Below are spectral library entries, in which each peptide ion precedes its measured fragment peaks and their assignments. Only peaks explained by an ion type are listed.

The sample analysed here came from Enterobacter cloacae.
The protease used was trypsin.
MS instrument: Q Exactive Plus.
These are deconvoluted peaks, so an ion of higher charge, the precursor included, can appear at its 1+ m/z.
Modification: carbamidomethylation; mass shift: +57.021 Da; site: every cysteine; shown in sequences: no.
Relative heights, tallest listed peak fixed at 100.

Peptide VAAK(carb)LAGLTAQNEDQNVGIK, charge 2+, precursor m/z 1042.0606
147.113	6	y1
171.113	9	b2
242.151	10	b3
243.145	13	internal AK(carb)
314.183	12	internal AAK(carb)
317.219	26	y3
342.179	5	internal QNV
355.236	5	internal LAGL
356.230	8	internal AK(carb)L
396.225	11	b4-NH3
413.251	23	b4
416.287	9	y4
427.269	8	internal AAK(carb)L
509.309	14	b5-NH3
526.332	9	b5
530.331	14	y5
580.348	12	b6-NH3
597.378	3	b6
637.370	14	b7-NH3
641.359	5	y6-NH3
654.399	6	b7
658.390	19	y6
773.416	13	y7
902.465	9	y8
1016.504	28	y9
1127.541	17	y10-NH3
1144.563	22	y10
1215.600	49	y11
1299.625	6	y12-NH3
1316.647	93	y12
1429.724	21	y13
1468.755	3	y14-H2O
1469.723	5	y14-NH3
1486.751	100	y14
1540.775	6	y15-NH3
1557.788	93	y15
1653.851	5	y16-NH3
1670.873	42	y16
How sure: high, 90%